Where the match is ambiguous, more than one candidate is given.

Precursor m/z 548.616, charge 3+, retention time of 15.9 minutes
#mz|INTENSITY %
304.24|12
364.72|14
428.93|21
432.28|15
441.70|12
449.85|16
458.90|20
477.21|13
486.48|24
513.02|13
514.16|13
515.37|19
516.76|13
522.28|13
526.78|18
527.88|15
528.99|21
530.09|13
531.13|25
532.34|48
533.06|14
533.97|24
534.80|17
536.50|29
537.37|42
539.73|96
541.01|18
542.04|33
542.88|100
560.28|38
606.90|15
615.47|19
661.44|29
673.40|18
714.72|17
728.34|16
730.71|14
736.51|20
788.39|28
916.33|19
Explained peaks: 304.24 [y2 +ER], 432.28 [y3 +Q], 560.28 [y4 +Q], 673.40 [y5 +L], 788.39 [y6 +D], 458.90 [y7^2 +Q], 515.37 [y8^2 +L], 728.34 [b7], 364.72 [b7^2], 428.93 [b8^2 +Q], 486.48 [b9^2 +D], 606.90 [b11^2 +LQ], 477.21 [b9-H2O^2], 533.97 [b10-H2O^2]
Hits:
#1 ASKEQALQDLQQER | high
Chemical formula: C67H114N22O26
Calculated monoisotopic mass: 1642.8275 Da
Matched intensity: 29%
Precursor neutral mass: 1642.826 Da
Order taken from the database: A1-A6, E13-R14

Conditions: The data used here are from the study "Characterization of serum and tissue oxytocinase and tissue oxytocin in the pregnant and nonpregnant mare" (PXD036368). The sample was obtained from Equus caballus. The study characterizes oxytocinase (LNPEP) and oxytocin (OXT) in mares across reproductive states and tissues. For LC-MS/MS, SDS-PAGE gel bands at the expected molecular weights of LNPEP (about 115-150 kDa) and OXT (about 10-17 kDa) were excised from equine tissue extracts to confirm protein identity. Protein digestion was performed with trypsin. Instrument: Orbitrap Fusion. Expect fragment mass errors of up to 0.5 m/z.